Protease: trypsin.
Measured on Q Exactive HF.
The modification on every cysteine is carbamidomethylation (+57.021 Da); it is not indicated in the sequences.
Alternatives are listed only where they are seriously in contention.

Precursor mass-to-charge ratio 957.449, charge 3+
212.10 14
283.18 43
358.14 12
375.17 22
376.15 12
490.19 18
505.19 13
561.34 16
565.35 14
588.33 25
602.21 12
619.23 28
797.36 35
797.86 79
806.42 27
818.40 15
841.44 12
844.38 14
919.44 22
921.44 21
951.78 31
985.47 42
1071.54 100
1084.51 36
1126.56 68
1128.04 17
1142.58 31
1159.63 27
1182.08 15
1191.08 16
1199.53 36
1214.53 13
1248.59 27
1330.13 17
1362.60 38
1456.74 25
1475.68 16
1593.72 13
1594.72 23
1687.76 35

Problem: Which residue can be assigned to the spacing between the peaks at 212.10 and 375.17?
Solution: The gap amounts to 163.07; the matching residue is tyrosine (Y) at residue mass 163.06.

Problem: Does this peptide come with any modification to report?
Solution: No, none.

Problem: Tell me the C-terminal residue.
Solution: Arginine [R].

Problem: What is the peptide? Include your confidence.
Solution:
- NPYDEPGKPGKPDIYDYDNMSVSLR (0.99)

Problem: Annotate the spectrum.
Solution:
212.10	b2
283.18	int(PGK)
358.14	b3-NH3
375.17	b3
376.15	int(PYD)
490.19	b4
505.19	int(PYDE)
561.34	y5
565.35	int(PGKPGK)
602.21	b5-NH3
619.23	b5
806.42	y7
844.38	y14++
919.44	y24+++
921.44	y8
951.78	precursor-NH3+++
985.47	y17++
1084.51	y9
1126.56	y20++
1182.08	y21-H2O++
1191.08	y21++
1199.53	y10
1248.59	y22++
1330.13	y23++
1362.60	y11
1475.68	y12
1687.76	y14